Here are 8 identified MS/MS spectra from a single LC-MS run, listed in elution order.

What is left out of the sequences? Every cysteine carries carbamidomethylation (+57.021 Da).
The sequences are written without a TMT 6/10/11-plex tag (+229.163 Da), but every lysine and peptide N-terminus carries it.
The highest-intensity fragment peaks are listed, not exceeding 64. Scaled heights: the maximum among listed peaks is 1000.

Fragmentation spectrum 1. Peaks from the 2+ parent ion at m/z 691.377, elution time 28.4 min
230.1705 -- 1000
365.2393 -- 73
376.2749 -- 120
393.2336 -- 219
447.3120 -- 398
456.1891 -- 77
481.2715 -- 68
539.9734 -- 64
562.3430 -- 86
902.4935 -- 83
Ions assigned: intact tag = 230.1705, a1 = 365.2393, y1 = 376.2749, b1 = 393.2336, y2 = 447.3120, int. PGWD = 456.1891, y3 = 562.3430, y6 = 902.4935
Putative peptide: YSPGWDAK
Reliability: confident, 99%
Modified residues: only the fixed ones
Theoretical neutral mass: 1380.7443 Da
Intensity explained: 94%
Measured neutral mass: 1380.739 Da
Order not shown by the fragments: P3-W5

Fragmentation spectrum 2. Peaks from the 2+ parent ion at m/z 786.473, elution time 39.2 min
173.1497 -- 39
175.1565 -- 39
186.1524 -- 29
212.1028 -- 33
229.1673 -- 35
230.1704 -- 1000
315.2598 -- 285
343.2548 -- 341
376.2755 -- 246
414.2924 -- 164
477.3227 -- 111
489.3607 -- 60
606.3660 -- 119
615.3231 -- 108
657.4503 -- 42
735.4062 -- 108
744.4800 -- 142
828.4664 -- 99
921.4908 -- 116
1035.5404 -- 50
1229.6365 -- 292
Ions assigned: intact tag = 230.1704, a1 = 315.2598, b1 = 343.2548, y1 = 376.2755, b2 = 414.2924, y2 = 489.3607, y4 = 657.4503, y5 = 744.4800, b6 = 828.4664
Putative peptide: IALGEDSPAIK
Reliability: confident, 99%
Modified residues: only the fixed ones
Theoretical neutral mass: 1570.9336 Da
Intensity explained: 69%
Measured neutral mass: 1570.931 Da
Order not shown by the fragments: L3-D6, P8-A9
Another precursor seems to contribute: IPPNWEETK [z=2] - y2 = 477.3227, y3 = 606.3660, y4 = 735.4062, y5 = 921.4908, y8 = 1229.6365

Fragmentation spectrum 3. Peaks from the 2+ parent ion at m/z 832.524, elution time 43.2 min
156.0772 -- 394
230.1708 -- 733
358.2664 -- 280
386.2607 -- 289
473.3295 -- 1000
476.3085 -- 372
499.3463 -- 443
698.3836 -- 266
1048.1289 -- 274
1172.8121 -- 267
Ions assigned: intact tag = 230.1708, a2 = 358.2664, b2 = 386.2607, y2 = 473.3295, b3 = 499.3463
Putative peptide: GVLPAVTGAPVPK
Reliability: probable, 90%
Modified residues: only the fixed ones
Theoretical neutral mass: 1663.0438 Da
Intensity explained: 64%
Measured neutral mass: 1663.033 Da
Order not shown by the fragments: G1-V2, P4-V11, P12-K13

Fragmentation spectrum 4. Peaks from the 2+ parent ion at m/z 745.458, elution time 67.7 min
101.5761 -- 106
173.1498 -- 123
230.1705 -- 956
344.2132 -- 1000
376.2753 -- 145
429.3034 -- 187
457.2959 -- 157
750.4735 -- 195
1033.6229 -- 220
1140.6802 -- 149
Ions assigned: intact tag = 230.1705, b1 = 344.2132, y1 = 376.2753, a2 = 429.3034, b2 = 457.2959, y5 = 750.4735, y8 = 1033.6229
Putative peptide: NLPSVGGFLK
Reliability: probable, 90%
Modified residues: only the fixed ones
Theoretical neutral mass: 1488.9070 Da
Intensity explained: 88%
Measured neutral mass: 1488.901 Da
Order not shown by the fragments: P3-V5, G6-L9

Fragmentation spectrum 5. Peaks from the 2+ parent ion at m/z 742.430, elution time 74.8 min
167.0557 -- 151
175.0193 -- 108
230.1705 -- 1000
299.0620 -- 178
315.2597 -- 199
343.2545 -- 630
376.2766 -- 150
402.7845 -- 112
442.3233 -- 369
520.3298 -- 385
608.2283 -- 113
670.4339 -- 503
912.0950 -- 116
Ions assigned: intact tag = 230.1705, a1 = 315.2597, b1 = 343.2545, y1 = 376.2766, b2 = 442.3233, y3 = 520.3298, b4 = 670.4339
Putative peptide: LVLDYMSGK
Reliability: confident, 99%
Modified residues: only the fixed ones
Theoretical neutral mass: 1482.8522 Da
Intensity explained: 81%
Measured neutral mass: 1482.845 Da
Order not shown by the fragments: L3-D4, Y5-M6, S7-G8

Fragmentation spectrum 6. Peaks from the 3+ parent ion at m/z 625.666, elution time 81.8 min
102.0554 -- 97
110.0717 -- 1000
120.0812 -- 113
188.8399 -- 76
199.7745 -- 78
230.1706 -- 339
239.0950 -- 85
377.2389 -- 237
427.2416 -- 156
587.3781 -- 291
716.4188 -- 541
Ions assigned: imm E = 102.0554, imm H = 110.0717, imm F = 120.0812, intact tag = 230.1706, b1 = 377.2389, b5(2+) = 427.2416, b3 = 587.3781, b4 = 716.4188
Putative peptide: FPLEHAVQAFETTR
Reliability: probable, 90%
Modified residues: only the fixed ones
Theoretical neutral mass: 1873.9889 Da
Intensity explained: 92%
Measured neutral mass: 1873.976 Da
Order not shown by the fragments: P2-L3, A6-R14

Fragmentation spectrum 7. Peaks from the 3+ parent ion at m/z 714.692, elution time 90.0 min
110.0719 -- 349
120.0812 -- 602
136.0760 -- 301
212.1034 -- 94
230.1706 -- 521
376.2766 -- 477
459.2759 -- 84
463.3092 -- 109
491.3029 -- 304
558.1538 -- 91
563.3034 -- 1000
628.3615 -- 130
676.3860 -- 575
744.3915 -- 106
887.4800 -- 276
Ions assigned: imm H = 110.0719, imm F = 120.0812, imm Y = 136.0760, int. PN = 212.1034, intact tag = 230.1706, y1 = 376.2766, y2 = 491.3029, b3 = 563.3034, y3 = 628.3615, b4 = 676.3860, b6 = 887.4800
Putative peptide: FADLPNFADYMHDK
Reliability: probable, 90%
Modified residues: only the fixed ones
Theoretical neutral mass: 2141.0658 Da
Intensity explained: 92%
Measured neutral mass: 2141.054 Da
Order not shown by the fragments: F1-D3, P5-N6, F7-M11

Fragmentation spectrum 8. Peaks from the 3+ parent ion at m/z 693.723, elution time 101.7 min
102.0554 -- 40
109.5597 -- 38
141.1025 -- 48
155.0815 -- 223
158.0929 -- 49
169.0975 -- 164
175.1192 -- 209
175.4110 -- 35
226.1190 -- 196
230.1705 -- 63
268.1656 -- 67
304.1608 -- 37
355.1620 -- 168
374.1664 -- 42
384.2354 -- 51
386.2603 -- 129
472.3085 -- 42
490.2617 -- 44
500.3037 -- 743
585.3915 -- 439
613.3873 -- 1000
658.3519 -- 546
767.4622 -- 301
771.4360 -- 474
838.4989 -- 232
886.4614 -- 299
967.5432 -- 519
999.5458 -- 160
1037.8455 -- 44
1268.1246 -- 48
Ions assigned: imm E = 102.0554, int. PA-CO = 141.1025, int. PG = 155.0815, y1-NH3 = 158.0929, int. PA = 169.0975, y1 = 175.1192, int. PGA = 226.1190, intact tag = 230.1705, int. LPG = 268.1656, y2 = 304.1608, int. PGAE = 355.1620, y3-NH3 = 374.1664, b2 = 386.2603, a3 = 472.3085, y4 = 490.2617, b3 = 500.3037, a4 = 585.3915, b4 = 613.3873, y6 = 658.3519, b6 = 767.4622, y7 = 771.4360, b7 = 838.4989, y8 = 886.4614, b8 = 967.5432, y9 = 999.5458
Putative peptide: GVNLPGAELLDLPAVSER
Reliability: confident, 99%
Modified residues: only the fixed ones
Theoretical neutral mass: 2078.1575 Da
Intensity explained: 97%
Measured neutral mass: 2078.147 Da
Order not shown by the fragments: G1-V2, P5-G6, P13-A14, V15-S16

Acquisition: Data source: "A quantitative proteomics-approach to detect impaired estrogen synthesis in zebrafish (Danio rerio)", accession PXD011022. The sample analysed here came from Danio rerio. Zebrafish were exposed for 21 days to the aromatase inhibitor fadrozole at 0, 0.1, 1 and 10 µg/L in a fish short-term reproduction assay to link aromatase inhibition with reproductive effects. Liver and gonad proteomes of each sex were quantified by TMT-6plex, with the dose groups and replicates pooled into one multiplexed run per tissue. Sample details: material: liver; time: 21 days exposure. Digestion of the proteins employed trypsin. The spectra were recorded on Q Exactive.